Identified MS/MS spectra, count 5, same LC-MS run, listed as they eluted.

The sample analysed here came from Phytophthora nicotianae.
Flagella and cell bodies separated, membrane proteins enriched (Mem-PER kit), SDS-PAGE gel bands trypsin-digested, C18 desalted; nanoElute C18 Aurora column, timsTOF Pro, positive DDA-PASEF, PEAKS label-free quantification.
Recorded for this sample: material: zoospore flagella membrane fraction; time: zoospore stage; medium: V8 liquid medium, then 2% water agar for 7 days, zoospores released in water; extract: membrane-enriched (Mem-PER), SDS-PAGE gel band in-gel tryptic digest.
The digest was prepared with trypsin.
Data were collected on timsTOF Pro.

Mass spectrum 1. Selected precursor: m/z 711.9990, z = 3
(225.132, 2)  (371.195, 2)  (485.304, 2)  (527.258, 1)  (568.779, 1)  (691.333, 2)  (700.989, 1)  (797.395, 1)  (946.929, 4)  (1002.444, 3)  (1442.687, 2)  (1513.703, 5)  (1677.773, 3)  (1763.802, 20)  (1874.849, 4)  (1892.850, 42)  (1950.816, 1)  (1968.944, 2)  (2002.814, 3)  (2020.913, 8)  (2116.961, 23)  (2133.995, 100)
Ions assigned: 2133.995 = prec, 1892.850 = y15, 1763.802 = y14, 2020.913 = y16, 1513.703 = y12, 946.929 = y15^2, 1874.849 = y15-H2O, 1002.444 = y16-NH3^2, 371.195 = b3, 1442.687 = y11, 797.395 = y6, 527.258 = y8^2
Best match: LQESYAEIM[Oxidation]QQQQEHQK
Confidence: high
Precursor error: -2.1 ppm
Intensity explained: 83%
From protein: Mitochondrial import inner membrane translocase subunit (L914_21010, W2FLK8)
Neutral mass: 2132.975 Da
Stretches of unproven order: S4-Y5, E7-M9, Q12-K17

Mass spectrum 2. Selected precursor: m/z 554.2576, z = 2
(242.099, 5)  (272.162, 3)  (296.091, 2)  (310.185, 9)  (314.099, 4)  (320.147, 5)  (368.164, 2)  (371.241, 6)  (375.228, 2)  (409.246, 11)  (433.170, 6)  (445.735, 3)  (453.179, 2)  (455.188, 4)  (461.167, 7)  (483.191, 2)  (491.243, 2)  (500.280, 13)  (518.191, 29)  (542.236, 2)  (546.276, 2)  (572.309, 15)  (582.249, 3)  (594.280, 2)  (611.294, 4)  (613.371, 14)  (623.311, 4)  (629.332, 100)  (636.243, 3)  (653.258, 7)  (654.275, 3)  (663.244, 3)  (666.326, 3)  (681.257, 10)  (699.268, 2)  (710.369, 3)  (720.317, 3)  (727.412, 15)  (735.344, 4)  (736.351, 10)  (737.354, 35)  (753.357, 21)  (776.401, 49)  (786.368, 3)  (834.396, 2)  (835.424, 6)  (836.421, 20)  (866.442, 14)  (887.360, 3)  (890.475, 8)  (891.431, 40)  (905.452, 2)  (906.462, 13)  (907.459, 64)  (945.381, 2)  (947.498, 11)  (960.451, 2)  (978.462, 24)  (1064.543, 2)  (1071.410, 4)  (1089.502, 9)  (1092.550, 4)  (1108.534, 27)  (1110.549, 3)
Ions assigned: 629.332 = y5, 776.401 = y6, 891.431 = y7, 518.191 = b5-H2O, 978.462 = y8, 572.309 = y4, 409.246 = y3, 681.257 = b6-H2O, 461.167 = b4-H2O, 314.099 = b3-H2O, 699.268 = b6, 960.451 = y8-H2O, 483.191 = int(DFGY), 368.164 = int(FGY)
Best match: ESDFGYVYK
Confidence: very high
Precursor error: +7.8 ppm
Intensity explained: 43%
From protein: H(+)-transporting two-sector ATPase (AM587_10013361, W2I7V0)
Neutral mass: 1106.501 Da
Stretches of unproven order: V7-K9

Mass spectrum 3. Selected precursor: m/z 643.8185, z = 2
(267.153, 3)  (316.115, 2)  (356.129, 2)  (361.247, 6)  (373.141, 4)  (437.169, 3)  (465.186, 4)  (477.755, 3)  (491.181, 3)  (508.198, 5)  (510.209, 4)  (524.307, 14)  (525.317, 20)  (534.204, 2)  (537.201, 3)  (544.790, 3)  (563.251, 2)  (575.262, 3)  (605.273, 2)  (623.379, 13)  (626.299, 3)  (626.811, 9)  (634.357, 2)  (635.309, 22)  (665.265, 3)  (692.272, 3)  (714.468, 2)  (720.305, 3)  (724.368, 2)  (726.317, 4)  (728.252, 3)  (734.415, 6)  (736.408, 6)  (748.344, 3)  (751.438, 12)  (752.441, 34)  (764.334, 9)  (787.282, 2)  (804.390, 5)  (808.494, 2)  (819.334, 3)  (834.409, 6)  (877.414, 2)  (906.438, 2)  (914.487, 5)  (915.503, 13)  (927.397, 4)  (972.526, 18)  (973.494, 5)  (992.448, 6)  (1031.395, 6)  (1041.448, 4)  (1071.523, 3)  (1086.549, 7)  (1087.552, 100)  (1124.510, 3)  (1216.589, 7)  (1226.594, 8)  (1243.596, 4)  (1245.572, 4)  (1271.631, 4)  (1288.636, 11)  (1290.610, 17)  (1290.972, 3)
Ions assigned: 635.309 = prec-NH3^2, 524.307 = y4, 623.379 = y5, 751.438 = y6, 1086.549 = y9, 734.415 = y6-NH3, 361.247 = y3, 373.141 = b4, 477.755 = y8-NH3^2, 316.115 = b3
Best match: AEDGYQVYLTK
Confidence: very high
Precursor error: +2.7 ppm
Intensity explained: 18%
Neutral mass: 1285.622 Da
Stretches of unproven order: A1-E2, L9-K11

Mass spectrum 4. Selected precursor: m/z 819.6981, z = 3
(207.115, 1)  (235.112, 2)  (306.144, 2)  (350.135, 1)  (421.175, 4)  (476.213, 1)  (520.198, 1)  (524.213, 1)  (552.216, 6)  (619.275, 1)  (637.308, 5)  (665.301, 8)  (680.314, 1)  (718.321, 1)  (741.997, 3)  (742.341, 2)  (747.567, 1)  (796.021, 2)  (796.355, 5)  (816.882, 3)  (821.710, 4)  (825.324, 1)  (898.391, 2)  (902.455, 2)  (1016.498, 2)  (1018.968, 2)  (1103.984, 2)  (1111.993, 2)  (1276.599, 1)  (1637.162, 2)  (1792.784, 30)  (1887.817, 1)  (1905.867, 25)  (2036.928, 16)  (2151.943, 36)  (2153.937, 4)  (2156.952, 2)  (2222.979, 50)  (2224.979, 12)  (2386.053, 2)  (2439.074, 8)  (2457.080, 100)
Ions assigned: 2457.080 = prec, 2222.979 = y19, 2151.943 = y18, 1792.784 = y15, 1905.867 = y16, 2036.928 = y17, 665.301 = b6, 552.216 = b5, 796.355 = y20^3 iso1, 637.308 = y11^2, 421.175 = b4, 816.882 = y14^2, 1111.993 = y19^2, 796.021 = y20^3, 1016.498 = y8, 902.455 = y7, 2386.053 = y20, 235.112 = b2, 1018.968 = y17^2, 306.144 = b3, 207.115 = a2, 825.324 = b7, 350.135 = int(YAD)
Best match: AYADMIC[Carbamidomethyl]DMLGAENPC[Carbamidomethyl]HVYVK
Confidence: very high
Precursor error: +3.7 ppm
Intensity explained: 86%
Neutral mass: 2456.072 Da
Stretches of unproven order: D8-L10, G11-E13, P15-K21

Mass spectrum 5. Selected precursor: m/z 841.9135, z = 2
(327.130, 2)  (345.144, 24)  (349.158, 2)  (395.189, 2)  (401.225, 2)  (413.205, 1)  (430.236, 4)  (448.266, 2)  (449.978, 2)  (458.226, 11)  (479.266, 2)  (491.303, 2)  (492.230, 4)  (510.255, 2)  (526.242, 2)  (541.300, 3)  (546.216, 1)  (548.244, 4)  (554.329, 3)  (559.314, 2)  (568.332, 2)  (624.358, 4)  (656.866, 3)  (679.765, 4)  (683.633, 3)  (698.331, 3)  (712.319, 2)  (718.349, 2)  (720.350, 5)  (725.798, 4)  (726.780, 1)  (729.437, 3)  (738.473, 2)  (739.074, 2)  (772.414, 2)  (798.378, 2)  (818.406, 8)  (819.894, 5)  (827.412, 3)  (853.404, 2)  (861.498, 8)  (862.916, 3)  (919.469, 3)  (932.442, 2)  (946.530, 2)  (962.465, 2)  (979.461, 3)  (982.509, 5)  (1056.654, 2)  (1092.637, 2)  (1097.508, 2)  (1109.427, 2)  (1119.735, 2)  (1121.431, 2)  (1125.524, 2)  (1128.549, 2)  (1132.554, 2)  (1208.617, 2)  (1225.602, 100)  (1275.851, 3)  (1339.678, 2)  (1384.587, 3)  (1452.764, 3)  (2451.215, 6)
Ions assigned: 1225.602 = y9, 345.144 = b3, 458.226 = b4, 818.406 = y6, 1128.549 = y8, 1125.524 = b9, 962.465 = b8, 718.349 = y11-NH3^2, 327.130 = b3-H2O
Best match: TENIPFYPYFYTK
Confidence: very high
Precursor error: +5.7 ppm
Intensity explained: 50%
From protein: Cytochrome b (cob, A0A222AK31)
Neutral mass: 1681.812 Da
Stretches of unproven order: T1-N3, F6-Y7, F10-K13